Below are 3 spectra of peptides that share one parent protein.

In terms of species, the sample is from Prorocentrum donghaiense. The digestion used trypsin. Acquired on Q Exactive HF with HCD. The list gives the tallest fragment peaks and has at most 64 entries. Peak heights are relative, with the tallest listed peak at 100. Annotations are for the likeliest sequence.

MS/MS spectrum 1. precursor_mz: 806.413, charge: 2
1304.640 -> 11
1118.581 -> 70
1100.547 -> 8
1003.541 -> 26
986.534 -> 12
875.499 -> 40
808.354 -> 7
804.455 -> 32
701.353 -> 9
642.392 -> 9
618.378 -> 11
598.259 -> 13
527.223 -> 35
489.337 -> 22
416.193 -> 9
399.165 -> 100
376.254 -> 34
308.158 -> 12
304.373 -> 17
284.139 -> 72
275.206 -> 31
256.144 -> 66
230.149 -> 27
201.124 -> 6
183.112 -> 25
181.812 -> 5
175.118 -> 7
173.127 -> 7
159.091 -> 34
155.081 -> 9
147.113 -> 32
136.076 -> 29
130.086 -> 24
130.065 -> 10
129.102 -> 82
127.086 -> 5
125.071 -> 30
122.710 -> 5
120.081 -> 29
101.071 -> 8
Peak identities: 147.113 [y1 +K]; 275.206 [y2 +K]; 376.254 [y3 +T]; 489.337 [y4 +L]; 618.378 [y5 +E]; 804.455 [y6 +W]; 875.499 [y7 +A]; 1003.541 [y8 +Q]; 1118.581 [y9 +D]; 1304.640 [y10 +W]; 701.353 [y11^2 +P]; 308.158 [b3 +(pyro)-QVP]; 808.354 [b7]; 129.102 [y1-H2O]; 130.086 [y1-NH3]; 986.534 [y8-NH3]; 1100.547 [y9-H2O]; 183.112 [a2]; 230.149 [internal TK]; 256.144 [internal PW-CO]; 284.139 [internal PW]; 399.165 [internal PWD]; 527.223 [internal PWDQ]; 598.259 [internal PWDQA]; 101.071 [imm. Q]; 159.091 [imm. W]
Hits:
1) (pyro)-QVPWDQAWELTKK (prob. 0.99)

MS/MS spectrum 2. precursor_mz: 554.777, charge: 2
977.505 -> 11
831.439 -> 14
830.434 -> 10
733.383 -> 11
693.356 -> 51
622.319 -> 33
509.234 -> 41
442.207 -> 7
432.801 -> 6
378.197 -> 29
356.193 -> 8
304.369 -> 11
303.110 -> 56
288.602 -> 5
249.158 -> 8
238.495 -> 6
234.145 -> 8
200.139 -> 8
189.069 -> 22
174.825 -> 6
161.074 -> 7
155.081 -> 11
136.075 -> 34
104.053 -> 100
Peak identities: 234.145 [y2 +SK]; 378.197 [y4 +GS]; 509.234 [y5 +M]; 622.319 [y6 +I]; 693.356 [y7 +A]; 977.505 [y10 +GNL]; 189.069 [b2 +MG]; 303.110 [b3 +N]; 161.074 [a2]; 356.193 [internal GNLA]; 104.053 [imm. M]
Hits:
1) MGNLAIMGSSK (prob. 0.99)

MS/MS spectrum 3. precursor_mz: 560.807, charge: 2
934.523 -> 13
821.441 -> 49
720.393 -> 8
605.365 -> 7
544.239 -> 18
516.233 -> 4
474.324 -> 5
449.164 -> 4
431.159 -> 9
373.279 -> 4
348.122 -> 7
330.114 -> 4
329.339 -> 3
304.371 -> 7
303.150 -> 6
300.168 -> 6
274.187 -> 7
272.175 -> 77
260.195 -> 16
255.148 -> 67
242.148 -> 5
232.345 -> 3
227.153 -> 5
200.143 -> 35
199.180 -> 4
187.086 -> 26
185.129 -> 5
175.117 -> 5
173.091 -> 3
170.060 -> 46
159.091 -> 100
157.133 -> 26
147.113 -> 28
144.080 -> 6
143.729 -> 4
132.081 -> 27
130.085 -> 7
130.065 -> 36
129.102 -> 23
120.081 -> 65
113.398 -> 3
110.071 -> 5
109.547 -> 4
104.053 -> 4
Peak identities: 147.113 [y1 +K]; 260.195 [y2 +L]; 373.279 [y3 +L]; 474.324 [y4 +T]; 605.365 [y5 +M]; 720.393 [y6 +D]; 821.441 [y7 +T]; 934.523 [y8 +L]; 300.168 [b2 +WL]; 129.102 [y1-H2O]; 130.085 [y1-NH3]; 272.175 [a2]; 348.122 [internal TDM]; 449.164 [internal TDMT]; 104.053 [imm. M]; 159.091 [imm. W]
Hits:
1) WLTDMTLLK (prob. 0.99)

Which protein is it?
Alpha-1,4 glucan phosphorylase (PCOR1329_LOCUS20764, A0ABN9RHF7, Prorocentrum cordatum).

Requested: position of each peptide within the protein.
QVPWDQAWELTKK (378-390), MGNLAIMGSSK (460-470), WLTDMTLLK (511-519).

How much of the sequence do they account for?
They account for 33 of the protein's 854 residues (4%).